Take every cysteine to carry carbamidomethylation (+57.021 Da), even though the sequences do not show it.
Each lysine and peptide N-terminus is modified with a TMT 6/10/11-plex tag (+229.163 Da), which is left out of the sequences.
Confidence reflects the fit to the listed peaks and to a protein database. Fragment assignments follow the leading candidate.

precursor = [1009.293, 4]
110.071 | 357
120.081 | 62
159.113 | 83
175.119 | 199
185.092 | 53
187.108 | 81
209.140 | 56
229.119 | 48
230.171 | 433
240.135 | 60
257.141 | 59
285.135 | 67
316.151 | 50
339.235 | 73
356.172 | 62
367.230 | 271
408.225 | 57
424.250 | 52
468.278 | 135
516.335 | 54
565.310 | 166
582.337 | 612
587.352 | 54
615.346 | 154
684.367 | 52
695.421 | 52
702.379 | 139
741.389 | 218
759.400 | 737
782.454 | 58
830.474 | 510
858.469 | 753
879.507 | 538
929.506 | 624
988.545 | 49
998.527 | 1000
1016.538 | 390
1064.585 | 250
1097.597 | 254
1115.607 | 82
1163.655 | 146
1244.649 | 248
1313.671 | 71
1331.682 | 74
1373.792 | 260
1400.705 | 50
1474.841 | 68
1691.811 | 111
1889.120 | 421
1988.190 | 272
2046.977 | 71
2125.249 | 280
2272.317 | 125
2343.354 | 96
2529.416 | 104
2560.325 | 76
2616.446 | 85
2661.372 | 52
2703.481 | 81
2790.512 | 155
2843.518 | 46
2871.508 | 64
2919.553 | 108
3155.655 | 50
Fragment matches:
  175.119 y1+ +R
  582.337 y6+
  695.421 y7+ +I
  782.454 y8+ +S
  879.507 y9+ +P
  1064.585 y11+ +GQ
  1163.655 y12+ +V
  1373.792 y14+ +PI
  1474.841 y15+ +T
  1889.120 y17+ +GK
  1988.190 y18+ +V
  2125.249 y19+ +H
  2272.317 y20+ +F
  2343.354 y21+ +A
  2529.416 y23+ +GE
  2616.446 y24+ +S
  2703.481 y25+ +S
  2790.512 y26+ +S
  2919.553 y27+ +E
  367.230 b1+ +H
  468.278 b2+ +T
  615.346 b3+ +F
  702.379 b4+ +S
  759.400 b5+ +G
  858.469 b6+ +V
  929.506 b7+ +A
  1016.538 b8+ +S
  1115.607 b9+ +V
  1244.649 b10+ +E
  1331.682 b11+ +S
  1691.811 b15+
  2046.977 b18+ +AFH
  2560.325 b21+ +VGK
  2661.372 b22+ +T
  2871.508 b24+ +PI
  3155.655 b27+ +VGQ
  565.310 y6-NH3+
  684.367 b4-H2O+
  741.389 b5-H2O+
  998.527 b8-H2O+
  1097.597 b9-H2O+
  1313.671 b11-H2O+
  1400.705 b12-H2O+
  339.235 a1+
  587.352 a3+
  830.474 a6+
  988.545 a8+
  2843.518 a24+
  159.113 int(SV-CO)
  185.092 int(PS)
  187.108 int(SV)
  229.119 int(VE)
  257.141 int(FH-CO)
  285.135 int(FH)
  316.151 int(SVE)
  356.172 int(AFH)
  408.225 int(PGGPV)
  516.335 int(GKT)
  110.071 imm H
  120.081 imm F
  230.171 intact tag
Leading candidate: HTFSGVASVESSSGEAFHVGKTPIVGQPSIPGGPVR
Confidence: near certain, 99%
Mods: only the fixed ones
Elemental formula: C174[13C]8H287N47[15N]2O54
Theoretical neutral mass: 4033.1427 Da
Share of listed intensity explained: 99%
Observed mass: 4033.143 Da
Stretches of unproven order: G14-E15, G20-K21, P23-I24, G26-Q27, P31-V35

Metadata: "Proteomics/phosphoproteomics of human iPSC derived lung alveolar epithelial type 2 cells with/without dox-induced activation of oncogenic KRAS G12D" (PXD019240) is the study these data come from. Derived from Homo sapiens. Tryptic digestion, TMT 10-plex labelling of eight samples, pooling, basic reversed-phase HPLC into 12 fractions; each fraction analysed directly for proteome and after phosphopeptide enrichment; HCD on Q Exactive HF-X; MaxQuant/Andromeda peak lists. Enzyme: trypsin. The peptides were measured on Q Exactive HF-X. Processing: isotope clusters collapsed and converted to charge 1; other peaks left as measured.